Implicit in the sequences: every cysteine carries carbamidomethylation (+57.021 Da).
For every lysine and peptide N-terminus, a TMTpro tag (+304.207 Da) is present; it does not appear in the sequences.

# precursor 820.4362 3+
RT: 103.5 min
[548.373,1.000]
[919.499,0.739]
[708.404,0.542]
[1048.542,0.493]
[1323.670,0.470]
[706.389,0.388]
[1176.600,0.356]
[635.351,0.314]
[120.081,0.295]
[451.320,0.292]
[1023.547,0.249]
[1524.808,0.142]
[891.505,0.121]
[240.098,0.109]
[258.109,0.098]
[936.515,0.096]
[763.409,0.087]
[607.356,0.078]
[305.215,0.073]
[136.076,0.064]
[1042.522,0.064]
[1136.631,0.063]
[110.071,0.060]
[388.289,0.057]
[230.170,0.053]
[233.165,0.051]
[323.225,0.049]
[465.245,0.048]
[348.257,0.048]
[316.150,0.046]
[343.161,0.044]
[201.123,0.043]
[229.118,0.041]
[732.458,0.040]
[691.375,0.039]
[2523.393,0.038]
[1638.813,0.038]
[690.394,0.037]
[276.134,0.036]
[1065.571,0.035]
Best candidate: CGIAGGVEQFISDICPK (confidence 99%)
Chemical formula: C95[13C]14H177N23[15N]4O32S2; Mass error: +0.9 ppm; Intensity explained: 90%; Bonds covered: 14 of 16; Neutral mass: 2458.287 Da; Peptide ends: one end was not made by the enzyme
Fragment matches: 451.32 (y(1)) | 548.37 (y(2)) | 708.40 (y(3)) | 936.52 (y(5)) | 1023.55 (y(6)) | 1136.63 (y(7)) | 465.25 (b(1)) | 635.35 (b(3)) | 706.39 (b(4)) | 763.41 (b(5)) | 919.50 (b(7)) | 1048.54 (b(8)) | 1176.60 (b(9)) | 1323.67 (b(10)) | 1638.81 (b(13)) | 690.39 (y(3)-H2O) | 691.38 (y(3)-NH3) | 607.36 (a(3)) | 891.51 (a(7)) | 201.12 (internal IS) | 229.12 (internal VE) | 240.10 (internal EQ-H2O) | 258.11 (internal EQ) | 276.13 (internal QF) | 316.15 (internal ISD) | 343.16 (internal GGVE) | 120.08 (Imm-F) | 305.22 (whole tag)

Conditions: Derived from Rattus norvegicus. Recorded for this sample: material: hippocampus; time: young adult (8 weeks old at start); tmt mix: ethanol gavage and water gavage rats; fraction: 6. Protease: trypsin. The instrument used was Q Exactive HF.